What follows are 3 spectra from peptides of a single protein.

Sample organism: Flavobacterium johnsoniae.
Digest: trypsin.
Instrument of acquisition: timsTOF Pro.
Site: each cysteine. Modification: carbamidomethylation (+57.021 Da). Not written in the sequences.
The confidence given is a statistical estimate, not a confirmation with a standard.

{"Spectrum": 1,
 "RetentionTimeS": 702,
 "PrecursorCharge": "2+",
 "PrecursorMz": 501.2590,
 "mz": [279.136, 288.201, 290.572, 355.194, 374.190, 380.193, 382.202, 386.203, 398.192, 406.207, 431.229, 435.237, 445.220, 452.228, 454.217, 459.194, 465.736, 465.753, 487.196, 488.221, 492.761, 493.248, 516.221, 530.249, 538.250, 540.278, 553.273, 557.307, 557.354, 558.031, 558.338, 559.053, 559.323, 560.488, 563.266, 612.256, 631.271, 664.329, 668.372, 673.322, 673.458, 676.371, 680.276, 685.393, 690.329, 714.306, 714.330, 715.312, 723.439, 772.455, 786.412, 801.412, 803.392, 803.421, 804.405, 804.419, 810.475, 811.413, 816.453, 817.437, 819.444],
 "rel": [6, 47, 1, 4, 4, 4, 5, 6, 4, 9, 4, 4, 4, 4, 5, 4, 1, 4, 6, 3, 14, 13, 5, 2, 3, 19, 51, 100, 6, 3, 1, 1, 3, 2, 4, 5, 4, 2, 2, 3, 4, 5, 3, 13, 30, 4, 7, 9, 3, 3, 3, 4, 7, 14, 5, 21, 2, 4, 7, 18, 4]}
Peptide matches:
1) ANMKPGDIR (90%)
Marked peaks: y2 at 288.201, NMK internal at 374.190, y3-NH3 at 386.203, b4 at 445.220, y8^2 at 465.753, y5-NH3 at 540.278, y5 at 557.307, y6-NH3 at 668.372, y6 at 685.393, b7 at 714.330, y7 at 816.453

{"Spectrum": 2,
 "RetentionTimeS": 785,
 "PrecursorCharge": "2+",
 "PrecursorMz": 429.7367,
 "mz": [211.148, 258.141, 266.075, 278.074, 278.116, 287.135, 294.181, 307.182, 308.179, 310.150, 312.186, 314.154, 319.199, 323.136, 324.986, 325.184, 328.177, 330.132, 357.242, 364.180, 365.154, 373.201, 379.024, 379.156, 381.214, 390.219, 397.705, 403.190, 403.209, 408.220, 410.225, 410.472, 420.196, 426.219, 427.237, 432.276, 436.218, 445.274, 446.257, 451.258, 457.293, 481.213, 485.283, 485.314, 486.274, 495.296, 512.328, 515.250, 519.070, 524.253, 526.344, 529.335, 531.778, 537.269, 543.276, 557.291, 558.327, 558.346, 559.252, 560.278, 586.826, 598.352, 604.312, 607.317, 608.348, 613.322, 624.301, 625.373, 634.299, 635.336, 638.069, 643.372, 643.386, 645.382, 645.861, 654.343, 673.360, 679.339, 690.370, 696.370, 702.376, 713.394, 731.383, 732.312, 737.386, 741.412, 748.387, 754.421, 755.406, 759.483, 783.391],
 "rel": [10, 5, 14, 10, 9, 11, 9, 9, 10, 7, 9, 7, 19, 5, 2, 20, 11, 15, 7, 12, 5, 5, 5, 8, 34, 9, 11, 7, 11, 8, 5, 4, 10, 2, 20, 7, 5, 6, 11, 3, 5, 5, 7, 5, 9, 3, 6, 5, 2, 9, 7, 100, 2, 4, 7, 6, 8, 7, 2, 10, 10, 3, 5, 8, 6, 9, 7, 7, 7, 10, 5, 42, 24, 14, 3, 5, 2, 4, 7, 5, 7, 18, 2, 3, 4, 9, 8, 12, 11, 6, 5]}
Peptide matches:
1) SQNPLTAK (99%)
Marked peaks: y3 at 319.199, y4 at 432.276, y5 at 529.335, b6-NH3 at 624.301, y6-H2O at 625.373, y6 at 643.372, y7-NH3 at 754.421

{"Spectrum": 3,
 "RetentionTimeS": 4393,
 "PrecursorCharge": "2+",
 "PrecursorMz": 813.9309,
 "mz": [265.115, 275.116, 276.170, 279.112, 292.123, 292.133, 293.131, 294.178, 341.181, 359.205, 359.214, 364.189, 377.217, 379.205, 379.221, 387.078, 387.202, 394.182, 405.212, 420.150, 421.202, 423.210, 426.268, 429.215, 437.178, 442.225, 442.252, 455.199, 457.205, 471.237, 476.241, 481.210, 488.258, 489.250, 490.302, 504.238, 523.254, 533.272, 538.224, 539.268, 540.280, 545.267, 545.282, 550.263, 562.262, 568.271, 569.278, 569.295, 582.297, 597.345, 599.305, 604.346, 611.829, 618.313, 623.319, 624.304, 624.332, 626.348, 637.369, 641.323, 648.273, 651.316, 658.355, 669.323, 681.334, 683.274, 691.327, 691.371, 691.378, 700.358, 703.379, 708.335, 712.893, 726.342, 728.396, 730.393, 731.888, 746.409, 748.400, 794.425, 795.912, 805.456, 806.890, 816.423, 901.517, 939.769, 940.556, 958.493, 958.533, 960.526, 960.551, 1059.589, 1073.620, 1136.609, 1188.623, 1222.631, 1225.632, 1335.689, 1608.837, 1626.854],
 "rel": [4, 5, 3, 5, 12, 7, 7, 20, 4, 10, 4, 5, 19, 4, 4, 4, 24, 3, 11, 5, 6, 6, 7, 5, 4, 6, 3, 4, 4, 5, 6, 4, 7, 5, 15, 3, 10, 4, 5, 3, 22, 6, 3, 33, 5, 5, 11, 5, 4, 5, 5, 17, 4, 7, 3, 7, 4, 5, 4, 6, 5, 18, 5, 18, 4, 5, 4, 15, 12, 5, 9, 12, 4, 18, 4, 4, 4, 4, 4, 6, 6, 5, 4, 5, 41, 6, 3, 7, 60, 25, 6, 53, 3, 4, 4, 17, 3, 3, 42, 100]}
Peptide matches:
1) FGSIYTGPISNPVFK (99%)
Marked peaks: y2-H2O at 276.170, b3 at 292.133, y2 at 294.178, SIY internal at 364.189, a4 at 377.217, b4-H2O at 387.202, b4 at 405.212, y8-H2O^2 at 442.252, y4 at 490.302, a5 at 540.280, b5-H2O at 550.263, b5 at 568.271, y5 at 604.346, y11^2 at 611.829, b6-H2O at 651.316, b6 at 669.323, y6 at 691.378, y13-NH3^2 at 703.379, b7-H2O at 708.335, b7 at 726.342, y14-NH3^2 at 731.888, y8 at 901.517, y9 at 958.533, y10 at 1059.589, y11 at 1222.631, parent at 1626.854

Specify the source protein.
TonB-dependent receptor, plug (Fjoh_3092, A5FFB9).

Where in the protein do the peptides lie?
ANMKPGDIR (141-149), SQNPLTAK (617-624), FGSIYTGPISNPVFK (693-707).

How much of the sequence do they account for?
32/726 residues (4%).